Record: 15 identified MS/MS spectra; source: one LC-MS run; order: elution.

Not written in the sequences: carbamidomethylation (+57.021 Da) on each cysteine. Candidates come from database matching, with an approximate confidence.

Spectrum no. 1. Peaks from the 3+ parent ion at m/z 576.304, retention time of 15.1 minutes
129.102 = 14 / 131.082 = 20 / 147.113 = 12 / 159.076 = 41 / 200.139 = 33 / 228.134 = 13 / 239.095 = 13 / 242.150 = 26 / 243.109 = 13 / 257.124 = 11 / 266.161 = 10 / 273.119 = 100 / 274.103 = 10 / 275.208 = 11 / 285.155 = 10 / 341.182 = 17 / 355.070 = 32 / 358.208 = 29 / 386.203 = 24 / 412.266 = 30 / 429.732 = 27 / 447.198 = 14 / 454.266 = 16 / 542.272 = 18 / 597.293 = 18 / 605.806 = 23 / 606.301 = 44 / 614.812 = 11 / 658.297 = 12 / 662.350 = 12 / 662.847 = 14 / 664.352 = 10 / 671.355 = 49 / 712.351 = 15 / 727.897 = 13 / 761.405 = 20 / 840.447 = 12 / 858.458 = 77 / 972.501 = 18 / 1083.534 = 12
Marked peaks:
147.113,y1+ +K
275.208,y2+ +K
412.266,y3+ +H
664.352,y5+ +HD
761.405,y6+ +P
858.458,y7+ +P
429.732,y7++
972.501,y8+ +N
614.812,y10++ +QQ
671.355,y11++ +L
727.897,y12++ +I
159.076,b2+ +TG
273.119,b3+ +N
386.203,b4+ +I
129.102,y1-H2O+
840.447,y7-H2O+
1083.534,y9-NH3+
542.272,y9-NH3++
605.806,y10-H2O++
606.301,y10-NH3++
662.350,y11-H2O++
662.847,y11-NH3++
131.082,a2+
358.208,a4+
200.139,NI-CO internal
228.134,NI internal
242.150,LQ internal
243.109,QN internal
257.124,QQ internal
266.161,HK internal
285.155,GNI internal
447.198,PPHD internal
712.351,PPHDHK internal
Plausible peptides:
1. TGNILQQNPPHDHKK, 0.99
PTMs: none | Formula: C74H119N25O23 | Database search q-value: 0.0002

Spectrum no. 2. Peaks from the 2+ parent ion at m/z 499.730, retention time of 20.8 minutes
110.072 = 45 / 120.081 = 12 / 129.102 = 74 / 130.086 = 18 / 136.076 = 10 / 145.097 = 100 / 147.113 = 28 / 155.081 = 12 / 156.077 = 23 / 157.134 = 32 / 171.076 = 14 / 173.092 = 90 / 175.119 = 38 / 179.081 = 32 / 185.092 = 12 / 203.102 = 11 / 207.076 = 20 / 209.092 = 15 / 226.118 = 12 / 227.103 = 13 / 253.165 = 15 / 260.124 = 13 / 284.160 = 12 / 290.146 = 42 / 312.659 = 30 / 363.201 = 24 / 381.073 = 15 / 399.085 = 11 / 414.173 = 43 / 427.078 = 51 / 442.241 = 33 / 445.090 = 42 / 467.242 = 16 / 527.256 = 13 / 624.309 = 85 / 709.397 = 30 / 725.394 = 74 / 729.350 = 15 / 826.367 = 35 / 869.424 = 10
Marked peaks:
156.077,y1+ +H
414.173,y5+
527.256,y6+ +L
624.309,y7+ +P
312.659,y7++
826.367,y9+ +SD
173.092,b2+ +TA
260.124,b3+ +S
155.081,b2-H2O+
145.097,a2+
110.072,imm(H)
Plausible peptides:
1. TASDPLGGGSH, 0.99
PTMs: none | Formula: C40H63N13O17 | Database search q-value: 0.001

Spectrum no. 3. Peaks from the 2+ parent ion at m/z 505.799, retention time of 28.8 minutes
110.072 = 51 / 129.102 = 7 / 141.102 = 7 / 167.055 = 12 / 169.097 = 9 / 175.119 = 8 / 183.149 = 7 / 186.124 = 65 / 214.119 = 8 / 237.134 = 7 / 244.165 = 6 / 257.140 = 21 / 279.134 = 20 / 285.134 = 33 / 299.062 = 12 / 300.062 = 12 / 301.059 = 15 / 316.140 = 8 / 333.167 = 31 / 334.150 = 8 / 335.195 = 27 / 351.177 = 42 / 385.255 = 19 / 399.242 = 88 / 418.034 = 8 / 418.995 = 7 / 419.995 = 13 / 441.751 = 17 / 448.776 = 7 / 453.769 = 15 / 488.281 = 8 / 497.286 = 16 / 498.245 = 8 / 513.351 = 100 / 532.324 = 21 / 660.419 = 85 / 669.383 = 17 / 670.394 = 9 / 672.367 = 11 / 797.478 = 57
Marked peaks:
513.351,y4+
660.419,y5+ +F
797.478,y6+ +H
399.242,y6++
448.776,y7++ +V
214.119,b2+ +NV
351.177,b3+ +H
498.245,b4+ +F
129.102,y1-H2O+
333.167,b3-H2O+
334.150,b3-NH3+
186.124,a2+
497.286,precursor-NH3++
237.134,VH internal
257.140,HF-CO internal
285.134,HF internal
110.072,imm(H)
Plausible peptides:
1. NVHFPLRK, 0.99
PTMs: none | Formula: C47H75N15O10 | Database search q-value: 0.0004

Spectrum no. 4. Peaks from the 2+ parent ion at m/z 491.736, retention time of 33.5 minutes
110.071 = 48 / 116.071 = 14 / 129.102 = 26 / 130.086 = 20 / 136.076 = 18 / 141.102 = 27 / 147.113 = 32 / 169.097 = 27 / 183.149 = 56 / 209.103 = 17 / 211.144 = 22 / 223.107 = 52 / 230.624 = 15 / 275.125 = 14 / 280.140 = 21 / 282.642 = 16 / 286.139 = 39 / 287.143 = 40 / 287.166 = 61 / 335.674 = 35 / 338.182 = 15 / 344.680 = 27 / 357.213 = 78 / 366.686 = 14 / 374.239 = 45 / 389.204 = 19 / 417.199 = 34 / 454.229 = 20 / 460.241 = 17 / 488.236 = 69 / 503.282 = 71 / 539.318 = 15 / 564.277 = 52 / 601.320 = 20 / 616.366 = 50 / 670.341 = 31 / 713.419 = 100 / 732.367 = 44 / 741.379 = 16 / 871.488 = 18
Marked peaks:
338.182,y2+ +YR
564.277,y4+ +PE
282.642,y4++
732.367,y6+ +PA
366.686,y6++
223.107,a2+
136.076,imm(Y)
Plausible peptides:
1. SYPAPEYR, 0.90
PTMs: none | Formula: C45H63N11O14 | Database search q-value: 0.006
Likely interfering peptide: AAHHAISAPIEGGIK/3 at m/z 491.27, with y1+ 147.113, b3+ 280.140, y4+ 374.239, b4+ 417.199, b5+ 488.236, y5+ 503.282, b6+ 601.320, y6+ 616.366, y7+ 713.419, y9+ 871.488

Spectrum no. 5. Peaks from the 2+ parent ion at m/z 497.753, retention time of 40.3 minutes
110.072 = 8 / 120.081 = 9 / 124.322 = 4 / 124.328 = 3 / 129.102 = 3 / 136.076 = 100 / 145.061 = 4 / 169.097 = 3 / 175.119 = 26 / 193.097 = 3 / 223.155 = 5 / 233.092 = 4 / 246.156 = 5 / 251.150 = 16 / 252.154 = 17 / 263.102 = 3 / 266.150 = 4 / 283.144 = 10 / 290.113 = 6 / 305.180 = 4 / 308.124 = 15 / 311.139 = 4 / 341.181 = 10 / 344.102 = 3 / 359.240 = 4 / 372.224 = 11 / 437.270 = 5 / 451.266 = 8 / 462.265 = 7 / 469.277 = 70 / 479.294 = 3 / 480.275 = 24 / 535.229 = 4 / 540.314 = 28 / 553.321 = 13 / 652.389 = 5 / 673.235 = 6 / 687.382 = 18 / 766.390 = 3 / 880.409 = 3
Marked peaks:
372.224,y4+
469.277,y5+ +P
540.314,y6+ +A
687.382,y7+ +F
145.061,b2+ +SG
308.124,b3+ +Y
129.102,y1-H2O+
290.113,b3-H2O+
169.097,AP internal
266.150,APP internal
283.144,YF-CO internal
311.139,YF internal
120.081,imm(F)
136.076,imm(Y)
Plausible peptides:
1. SGYFAPPAGK, 0.99
PTMs: none | Formula: C47H67N11O13 | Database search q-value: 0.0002

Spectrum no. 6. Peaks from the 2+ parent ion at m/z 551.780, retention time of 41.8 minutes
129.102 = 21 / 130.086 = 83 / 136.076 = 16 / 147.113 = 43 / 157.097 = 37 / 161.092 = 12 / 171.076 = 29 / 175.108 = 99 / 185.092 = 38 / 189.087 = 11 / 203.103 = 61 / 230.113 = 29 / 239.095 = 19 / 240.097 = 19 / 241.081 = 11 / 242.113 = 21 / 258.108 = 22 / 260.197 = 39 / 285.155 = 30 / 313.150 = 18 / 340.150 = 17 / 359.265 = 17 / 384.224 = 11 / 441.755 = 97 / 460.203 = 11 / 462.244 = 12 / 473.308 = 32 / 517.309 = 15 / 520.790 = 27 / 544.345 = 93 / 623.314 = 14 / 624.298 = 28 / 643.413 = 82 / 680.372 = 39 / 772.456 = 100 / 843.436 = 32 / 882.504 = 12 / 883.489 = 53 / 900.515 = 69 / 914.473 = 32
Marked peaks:
517.309,y4+
680.372,y5+ +Y
843.436,y6+ +Y
914.473,y7+ +A
189.087,b2+ +ST
171.076,b2-H2O+
242.113,b3-H2O+
161.092,a2+
136.076,imm(Y)
Plausible peptides:
1. STAYYQTLR, 0.90
PTMs: none | Formula: C49H75N13O16 | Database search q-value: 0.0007
Likely interfering peptide: TTQEVANVLK/2 at m/z 551.81, with y1+ 147.113, b2+ 203.103, y2+ 260.197, y3+ 359.265, b4+ 460.203, y4+ 473.308, y5+ 544.345, y6+ 643.413, y7+ 772.456, y8+ 900.515

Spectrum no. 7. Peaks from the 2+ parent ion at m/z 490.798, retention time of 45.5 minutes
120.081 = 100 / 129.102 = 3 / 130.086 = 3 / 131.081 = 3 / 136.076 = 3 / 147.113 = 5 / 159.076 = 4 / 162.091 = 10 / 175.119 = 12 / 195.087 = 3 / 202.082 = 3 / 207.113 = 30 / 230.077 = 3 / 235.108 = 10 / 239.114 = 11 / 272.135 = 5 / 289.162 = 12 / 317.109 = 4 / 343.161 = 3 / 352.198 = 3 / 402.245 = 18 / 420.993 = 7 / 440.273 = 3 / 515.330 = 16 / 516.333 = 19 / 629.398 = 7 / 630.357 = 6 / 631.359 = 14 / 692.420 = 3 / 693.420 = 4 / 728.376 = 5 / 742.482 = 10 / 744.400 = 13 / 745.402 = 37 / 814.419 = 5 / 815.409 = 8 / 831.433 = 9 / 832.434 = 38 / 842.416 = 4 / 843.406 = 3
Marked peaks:
175.119,y1+ +R
629.398,y5+
742.482,y6+ +I
440.273,y7++ +H
239.114,b2+ +TH
352.198,b3+ +I
Plausible peptides:
1. THIVELIR, 0.90
PTMs: none | Formula: C44H77N13O12 | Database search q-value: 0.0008
Likely interfering peptide: FSNDLINR/2 at m/z 489.75, with b2+ 235.108, y2+ 289.162, y3+ 402.245, y4+ 515.330, y5+ 630.357, y6+ 744.400, y7+ 831.433

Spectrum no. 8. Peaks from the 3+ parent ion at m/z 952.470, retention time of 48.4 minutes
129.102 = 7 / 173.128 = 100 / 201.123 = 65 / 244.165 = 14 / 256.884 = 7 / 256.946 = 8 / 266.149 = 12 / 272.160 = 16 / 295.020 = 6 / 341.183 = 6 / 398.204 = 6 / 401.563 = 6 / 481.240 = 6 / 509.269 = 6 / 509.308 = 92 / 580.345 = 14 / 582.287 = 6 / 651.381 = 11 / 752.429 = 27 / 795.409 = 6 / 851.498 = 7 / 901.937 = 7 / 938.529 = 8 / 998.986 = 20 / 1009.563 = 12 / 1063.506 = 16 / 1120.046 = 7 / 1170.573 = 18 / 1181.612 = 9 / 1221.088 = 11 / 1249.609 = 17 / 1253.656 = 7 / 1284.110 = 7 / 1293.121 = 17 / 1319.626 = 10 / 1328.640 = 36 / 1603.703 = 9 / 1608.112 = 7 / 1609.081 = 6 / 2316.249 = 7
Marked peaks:
244.165,y2+ +PK
509.308,y5+ +PPA
580.345,y6+ +A
651.381,y7+ +A
752.429,y8+ +T
851.498,y9+ +V
938.529,y10+ +S
1009.563,y11+ +A
1181.612,y13+ +GD
201.123,b2+ +TV
272.160,b3+ +A
129.102,y1-H2O+
1284.110,y27-NH3++
1319.626,y28-NH3++
341.183,b4-H2O+
398.204,b5-H2O+
173.128,a2+
266.149,APP internal
Plausible peptides:
1. TVASGTTIEGEGENKEAGDASVTAAPPAPK, 0.90
PTMs: none | Formula: C119H195N33O48 | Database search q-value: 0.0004

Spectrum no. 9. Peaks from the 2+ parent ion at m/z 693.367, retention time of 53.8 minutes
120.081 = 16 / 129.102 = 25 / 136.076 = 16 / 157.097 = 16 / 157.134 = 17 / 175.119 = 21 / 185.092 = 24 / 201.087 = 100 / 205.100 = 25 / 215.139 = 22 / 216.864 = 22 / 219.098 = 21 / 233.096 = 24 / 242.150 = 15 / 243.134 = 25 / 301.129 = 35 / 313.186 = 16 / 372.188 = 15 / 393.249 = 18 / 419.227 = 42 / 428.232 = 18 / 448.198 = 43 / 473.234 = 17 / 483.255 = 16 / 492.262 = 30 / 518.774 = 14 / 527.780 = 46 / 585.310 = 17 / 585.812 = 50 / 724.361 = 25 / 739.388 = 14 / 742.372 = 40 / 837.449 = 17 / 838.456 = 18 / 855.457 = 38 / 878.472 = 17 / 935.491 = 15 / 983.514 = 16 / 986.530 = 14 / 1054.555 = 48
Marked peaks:
219.098,y2+ +EA
372.188,b2+ +K(+114.04)E
473.234,b3+ +T
742.372,b6+ +PAT
855.457,b7+ +I
428.232,b7++
983.514,b8+ +Q
492.262,b8++
1054.555,b9+ +A
527.780,b9++
201.087,y2-H2O+
724.361,b6-H2O+
837.449,b7-H2O+
419.227,b7-H2O++
483.255,b8-H2O++
518.774,b9-H2O++
215.139,TI internal
242.150,IQ internal
243.134,IE internal
313.186,IQA internal
838.456,b7-H2O+ isotope
Plausible peptides:
1. K(+114.04)ETPATIQAIEA, 0.99
PTMs: a diglycine remnant of ubiquitin on K1 | Formula: C59H100N16O22 | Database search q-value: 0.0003

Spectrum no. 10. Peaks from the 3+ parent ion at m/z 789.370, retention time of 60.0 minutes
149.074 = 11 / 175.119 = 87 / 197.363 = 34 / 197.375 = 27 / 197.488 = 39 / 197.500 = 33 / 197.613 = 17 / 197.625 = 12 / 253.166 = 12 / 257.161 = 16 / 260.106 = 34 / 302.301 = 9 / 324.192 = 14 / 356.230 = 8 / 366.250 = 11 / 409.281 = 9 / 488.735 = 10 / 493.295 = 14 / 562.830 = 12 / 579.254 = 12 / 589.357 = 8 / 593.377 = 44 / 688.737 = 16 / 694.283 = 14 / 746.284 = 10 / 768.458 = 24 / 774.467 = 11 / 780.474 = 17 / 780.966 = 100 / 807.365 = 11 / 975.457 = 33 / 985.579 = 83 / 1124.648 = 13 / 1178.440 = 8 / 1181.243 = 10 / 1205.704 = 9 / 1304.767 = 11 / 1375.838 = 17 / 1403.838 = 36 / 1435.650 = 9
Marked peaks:
175.119,y1+ +R
579.254,y5+
694.283,y6+ +D
807.365,y7+ +L
975.457,y9+ +PA
260.106,b2+ +MQ
Plausible peptides:
1. MQLTEK(+114.04)SPTSSSPALDASMDR, 0.90
PTMs: a diglycine remnant of ubiquitin on K6 | Formula: C95H160N28O38S2 | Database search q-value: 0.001

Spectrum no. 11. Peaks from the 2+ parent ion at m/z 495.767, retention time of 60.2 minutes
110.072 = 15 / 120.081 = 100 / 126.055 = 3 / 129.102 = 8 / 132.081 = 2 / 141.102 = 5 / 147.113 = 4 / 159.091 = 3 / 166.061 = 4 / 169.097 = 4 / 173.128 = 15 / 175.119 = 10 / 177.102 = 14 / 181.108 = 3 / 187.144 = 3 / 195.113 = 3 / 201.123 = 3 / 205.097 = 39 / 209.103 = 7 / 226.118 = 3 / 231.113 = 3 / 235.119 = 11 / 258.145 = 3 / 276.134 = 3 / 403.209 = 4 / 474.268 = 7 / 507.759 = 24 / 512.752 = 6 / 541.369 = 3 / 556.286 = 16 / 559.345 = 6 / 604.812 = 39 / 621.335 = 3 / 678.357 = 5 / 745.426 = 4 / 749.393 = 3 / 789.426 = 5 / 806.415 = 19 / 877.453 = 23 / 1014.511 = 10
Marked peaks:
147.113,y1+ +K
559.345,y5+
745.426,y6+ +W
129.102,y1-H2O+
258.145,y2-H2O+
159.091,imm(W)
Plausible peptides:
1. SGTWAVLEK, 0.90
PTMs: none | Formula: C45H71N11O14 | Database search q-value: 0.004
Likely interfering peptide: FGAPPHAGAGFGLER/3 at m/z 495.25, with y1+ 175.119, b2+ 205.097, b3+ 276.134, y4+ 474.268, y5+ 621.335, y6+ 678.357, y7+ 749.393, y8+ 806.415, y9+ 877.453, y10+ 1014.511

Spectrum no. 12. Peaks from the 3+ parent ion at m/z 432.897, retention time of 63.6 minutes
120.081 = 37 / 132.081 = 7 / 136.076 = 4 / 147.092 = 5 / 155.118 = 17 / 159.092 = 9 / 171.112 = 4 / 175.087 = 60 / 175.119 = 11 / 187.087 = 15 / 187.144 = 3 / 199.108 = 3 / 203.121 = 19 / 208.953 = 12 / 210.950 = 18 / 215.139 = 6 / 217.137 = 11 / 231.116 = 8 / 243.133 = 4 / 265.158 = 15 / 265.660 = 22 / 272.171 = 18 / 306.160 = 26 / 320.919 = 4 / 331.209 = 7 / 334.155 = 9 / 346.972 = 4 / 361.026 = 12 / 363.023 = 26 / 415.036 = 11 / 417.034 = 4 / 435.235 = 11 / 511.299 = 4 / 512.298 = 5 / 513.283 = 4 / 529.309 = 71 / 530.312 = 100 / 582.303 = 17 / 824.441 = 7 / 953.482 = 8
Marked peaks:
175.119,y1+ +R
272.171,y2+ +P
435.235,y3+ +Y
582.303,y4+ +F
824.441,y5+ +K(+114.04)
953.482,y6+ +E
231.116,b2+ +VM
203.121,a2+
120.081,imm(F)
136.076,imm(Y)
Plausible peptides:
1. VMIEK(+114.04)FYPR, 0.99
PTMs: a diglycine remnant of ubiquitin on K5 | Formula: C60H93N15O15S | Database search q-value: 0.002

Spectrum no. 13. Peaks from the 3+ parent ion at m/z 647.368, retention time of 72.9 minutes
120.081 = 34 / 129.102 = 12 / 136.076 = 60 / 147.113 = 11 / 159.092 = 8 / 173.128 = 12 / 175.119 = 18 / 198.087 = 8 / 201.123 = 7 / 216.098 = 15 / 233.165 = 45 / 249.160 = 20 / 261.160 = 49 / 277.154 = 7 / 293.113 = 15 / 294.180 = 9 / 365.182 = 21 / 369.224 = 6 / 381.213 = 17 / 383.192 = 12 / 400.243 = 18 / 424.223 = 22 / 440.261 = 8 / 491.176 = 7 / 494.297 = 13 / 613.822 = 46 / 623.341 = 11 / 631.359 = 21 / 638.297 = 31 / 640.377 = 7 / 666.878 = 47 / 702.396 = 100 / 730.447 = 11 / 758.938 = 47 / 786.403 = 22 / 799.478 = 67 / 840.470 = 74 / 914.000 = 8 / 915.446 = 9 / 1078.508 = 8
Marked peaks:
175.119,y1+ +R
631.359,y11++
666.878,y12++ +A
702.396,y13++ +A
758.938,y14++ +I
840.470,y15++ +Y
914.000,y16++ +F
261.160,b2+ +LF
424.223,b3+ +Y
233.165,a2+
198.087,TN-H2O internal
216.098,TN internal
249.160,YI-CO internal
277.154,YI internal
120.081,imm(F)
136.076,imm(Y)
Plausible peptides:
1. LFYIAASATNPRPHLIR, 0.90
PTMs: none | Formula: C90H142N26O22 | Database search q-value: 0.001

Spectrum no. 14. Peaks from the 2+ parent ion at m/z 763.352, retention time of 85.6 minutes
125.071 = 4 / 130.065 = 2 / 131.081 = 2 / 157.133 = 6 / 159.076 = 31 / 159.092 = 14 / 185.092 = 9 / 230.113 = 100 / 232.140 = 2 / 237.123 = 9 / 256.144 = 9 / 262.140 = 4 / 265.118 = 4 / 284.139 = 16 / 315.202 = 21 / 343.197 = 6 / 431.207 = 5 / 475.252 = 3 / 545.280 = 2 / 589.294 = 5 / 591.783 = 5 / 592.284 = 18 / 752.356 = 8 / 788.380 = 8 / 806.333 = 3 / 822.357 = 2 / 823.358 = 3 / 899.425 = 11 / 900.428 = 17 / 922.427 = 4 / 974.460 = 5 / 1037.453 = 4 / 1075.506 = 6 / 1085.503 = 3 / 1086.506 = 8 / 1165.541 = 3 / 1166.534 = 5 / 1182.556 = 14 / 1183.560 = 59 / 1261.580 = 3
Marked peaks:
545.280,y4+
788.380,y6+ +GW
974.460,y7+ +W
1075.506,y8+ +T
1261.580,y9+ +W
265.118,b2+ +TY
237.123,a2+
159.092,imm(W)
Plausible peptides:
1. TYWTWGWNQQR, 0.90
PTMs: none | Formula: C72H92N20O18 | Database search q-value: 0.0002
Likely interfering peptide: TGAIPWFYNNVDK/2 at m/z 762.88, with b2+ 159.076, b3+ 230.113, y2+ 262.140, b4+ 343.197, y4+ 475.252, y5+ 589.294, y6+ 752.356, y7+ 899.425, y8+ 1085.503, y9+ 1182.556

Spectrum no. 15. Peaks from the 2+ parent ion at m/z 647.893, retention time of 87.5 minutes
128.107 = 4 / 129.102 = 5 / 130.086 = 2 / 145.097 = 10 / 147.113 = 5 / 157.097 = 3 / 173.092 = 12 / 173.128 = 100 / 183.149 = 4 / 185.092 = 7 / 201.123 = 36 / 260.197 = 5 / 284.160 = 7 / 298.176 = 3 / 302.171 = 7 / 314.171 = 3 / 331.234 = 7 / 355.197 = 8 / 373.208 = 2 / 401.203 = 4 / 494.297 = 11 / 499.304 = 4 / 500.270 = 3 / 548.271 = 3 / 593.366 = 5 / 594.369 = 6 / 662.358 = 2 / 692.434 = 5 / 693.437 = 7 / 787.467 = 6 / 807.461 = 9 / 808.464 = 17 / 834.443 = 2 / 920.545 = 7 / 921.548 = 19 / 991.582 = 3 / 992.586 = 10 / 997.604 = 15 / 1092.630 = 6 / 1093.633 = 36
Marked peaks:
787.467,y7+
997.604,y9+ +PI
499.304,y9++
185.092,b2+ +SP
298.176,b3+ +L
157.097,a2+
Plausible peptides:
1. SPLPISELVAIR, 0.90
PTMs: none | Formula: C59H103N15O17 | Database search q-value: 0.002
Likely interfering peptide: TVTALDVVYALK/2 at m/z 646.88, with y1+ 147.113, b2+ 201.123, y2+ 260.197, b3+ 302.171, y3+ 331.234, b4+ 373.208, y4+ 494.297, y5+ 593.366, y6+ 692.434, y7+ 807.461, y8+ 920.545, y9+ 991.582, y10+ 1092.630

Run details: Material from Phaffia rhodozyma was analysed. Recorded for this sample: strain: CBS 6938; genotype: wild type; material: cells; time: 12 h culture; extract: K-ε-GG ubiquitin remnant peptide enrichment. Digested with trypsin. Mass spectrometer: Q Exactive HF-X. Fragmentation method: HCD.